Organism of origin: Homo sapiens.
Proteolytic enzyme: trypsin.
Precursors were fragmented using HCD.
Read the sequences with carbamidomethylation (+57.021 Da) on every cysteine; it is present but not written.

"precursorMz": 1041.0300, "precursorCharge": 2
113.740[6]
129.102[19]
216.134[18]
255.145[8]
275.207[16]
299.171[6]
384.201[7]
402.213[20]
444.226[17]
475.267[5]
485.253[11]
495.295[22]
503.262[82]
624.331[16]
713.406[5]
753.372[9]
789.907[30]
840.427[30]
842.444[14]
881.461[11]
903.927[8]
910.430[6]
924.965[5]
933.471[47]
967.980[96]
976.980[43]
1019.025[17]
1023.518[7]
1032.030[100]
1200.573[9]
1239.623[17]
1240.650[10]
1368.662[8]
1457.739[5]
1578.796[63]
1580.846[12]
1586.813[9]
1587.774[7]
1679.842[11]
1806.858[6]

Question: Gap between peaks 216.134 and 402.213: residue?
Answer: The spacing comes out at 186.079. That corresponds to tryptophan (W), residue mass 186.079.

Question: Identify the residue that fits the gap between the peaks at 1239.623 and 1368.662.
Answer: Difference 129.039, in line with glutamate (E) (residue mass 129.043).

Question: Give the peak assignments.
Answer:
275.207	y2 +KK
495.295	y4 +GY
624.331	y5 +E
753.372	y6 +E
881.461	y7 +K
1239.623	y10 +TQE
1368.662	y11 +E
1578.796	y13 +PL
789.907	y13++
1679.842	y14 +T
840.427	y14++
933.471	y15++ +W
216.134	b2 +SK
402.213	b3 +W
503.262	b4 +T
713.406	b6 +PL
842.444	b7 +E
1200.573	b10 +TQE
1457.739	b12 +KE
1806.858	b15 +EGY
903.927	b15++
967.980	b16++ +K
129.102	y1-H2O
924.965	y15-NH3++
384.201	b3-H2O
485.253	b4-H2O
475.267	a4
1032.030	p-H2O++

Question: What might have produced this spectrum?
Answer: SKWTPLETQEKEEGYKK (prob. 99%)

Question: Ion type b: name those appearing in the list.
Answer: b2, b3, b4, b6, b7, b10, b12, b15 and b16.

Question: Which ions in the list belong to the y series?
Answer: y2, y4, y5, y6, y7, y10, y11, y13, y14 and y15.